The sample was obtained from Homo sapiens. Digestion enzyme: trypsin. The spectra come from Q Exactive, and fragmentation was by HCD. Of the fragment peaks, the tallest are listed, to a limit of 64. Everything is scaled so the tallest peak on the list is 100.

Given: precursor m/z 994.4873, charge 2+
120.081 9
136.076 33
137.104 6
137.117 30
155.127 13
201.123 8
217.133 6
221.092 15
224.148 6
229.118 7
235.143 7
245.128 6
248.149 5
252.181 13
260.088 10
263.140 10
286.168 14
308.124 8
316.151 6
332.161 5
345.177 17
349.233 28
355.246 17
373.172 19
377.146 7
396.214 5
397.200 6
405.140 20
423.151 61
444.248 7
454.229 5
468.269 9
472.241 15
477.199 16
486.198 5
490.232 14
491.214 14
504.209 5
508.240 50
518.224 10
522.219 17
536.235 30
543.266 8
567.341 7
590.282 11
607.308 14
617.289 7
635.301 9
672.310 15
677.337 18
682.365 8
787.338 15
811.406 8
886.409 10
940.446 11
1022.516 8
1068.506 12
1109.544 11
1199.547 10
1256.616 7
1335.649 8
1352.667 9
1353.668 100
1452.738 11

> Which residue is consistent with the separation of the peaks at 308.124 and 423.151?
The gap is 115.027, which matches aspartate (D), residue mass 115.027.

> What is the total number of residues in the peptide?
17 residues in total.

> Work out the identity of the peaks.
155.127	y1+
286.168	y2+
543.266	y4+
672.310	y5+
787.338	y6+
886.409	y7+
1022.516	y8+
1109.544	y9+
1256.616	y10+
1353.668	y11+
677.337	y11++
1452.738	y12+
221.092	b2+
308.124	b3+
423.151	b4+
536.235	b5+
635.301	b6+
137.117	y1-H2O+
396.214	y3-H2O+
397.200	y3-NH3+
1335.649	y11-H2O+
405.140	b4-H2O+
518.224	b5-H2O+
617.289	b6-H2O+
508.240	a5+
607.308	a6+
201.123	DI-CO internal
217.133	PF-CO internal
224.148	SK[Label:13C(6)15N(2)] internal
229.118	DI internal
245.128	PF internal
260.088	GSD internal
316.151	SDI internal
332.161	PFS internal
373.172	GSDI internal
468.269	PFSK[Label:13C(6)15N(2)] internal
567.341	PFSK[Label:13C(6)15N(2)]V internal
682.365	PFSK[Label:13C(6)15N(2)]VD internal
120.081	imm F
136.076	imm Y

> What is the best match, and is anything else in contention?
YGSDIVPFSK[Label:13C(6)15N(2)]VDEEQMK[Label:13C(6)15N(2)], probability 0.99

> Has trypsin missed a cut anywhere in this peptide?
No, none.

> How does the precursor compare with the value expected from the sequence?
Referenced to the computed m/z of 994.4862, the error is +1.1 ppm.

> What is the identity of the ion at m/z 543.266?
m/z 543.266 is due to y4+, that is, the last 4 residues (EQMK), charge 1+.

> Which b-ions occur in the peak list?
b2, b3, b4, b5 and b6.